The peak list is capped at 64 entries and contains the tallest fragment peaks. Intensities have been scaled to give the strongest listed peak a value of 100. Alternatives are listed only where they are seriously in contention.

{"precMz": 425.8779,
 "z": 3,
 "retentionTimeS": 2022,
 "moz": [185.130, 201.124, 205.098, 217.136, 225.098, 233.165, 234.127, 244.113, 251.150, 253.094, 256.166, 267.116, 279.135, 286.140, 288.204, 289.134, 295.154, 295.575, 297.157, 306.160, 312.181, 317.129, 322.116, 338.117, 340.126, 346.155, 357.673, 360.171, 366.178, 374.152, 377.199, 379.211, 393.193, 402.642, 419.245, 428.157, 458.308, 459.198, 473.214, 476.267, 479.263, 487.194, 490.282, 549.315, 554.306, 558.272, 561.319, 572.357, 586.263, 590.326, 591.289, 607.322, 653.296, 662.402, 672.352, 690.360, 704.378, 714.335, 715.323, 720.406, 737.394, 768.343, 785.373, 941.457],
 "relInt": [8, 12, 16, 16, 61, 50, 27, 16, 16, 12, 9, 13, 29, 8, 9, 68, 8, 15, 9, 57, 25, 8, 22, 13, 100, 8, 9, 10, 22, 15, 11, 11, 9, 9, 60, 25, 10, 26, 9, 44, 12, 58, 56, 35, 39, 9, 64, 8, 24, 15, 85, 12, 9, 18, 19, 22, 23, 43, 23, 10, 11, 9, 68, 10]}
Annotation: 306.160 = y2 +MR | 419.245 = y3 +L | 490.282 = y4 +A | 561.319 = y5 +A | 690.360 = y6 +E | 225.098 = b2 +SH | 340.126 = b3 +D | 487.194 = b4 +F | 586.263 = b5 +V | 289.134 = y2-NH3 | 672.352 = y6-H2O | 322.116 = b3-H2O | 459.198 = a4 | 558.272 = a5 | 256.166 = internal AAL
Possible peptides:
* SHDFVEAALMR - very strong
Modifications: none
Elemental formula: C55H86N16O17S
Theoretical neutral mass: 1274.6078 Da
Precursor error: +3.2 ppm
Matched intensity: 41%
Neutral mass: 1274.612 Da
Residues whose order the peaks leave open: S1-H2, M10-R11

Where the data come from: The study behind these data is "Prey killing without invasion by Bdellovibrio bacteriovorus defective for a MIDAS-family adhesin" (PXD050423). Experimental condition: organism: Escherichia coli prey with Bdellovibrio bacteriovorus predator; strain: B. bacteriovorus HD100 Δbd0875 on E. coli S17-1; material: empty bdelloplasts enriched by Percoll gradient; genotype: predator deletion of bd0875 (MIDAS adhesin). Digested with trypsin. Mass spectrometer Q Exactive, fragmentation HCD.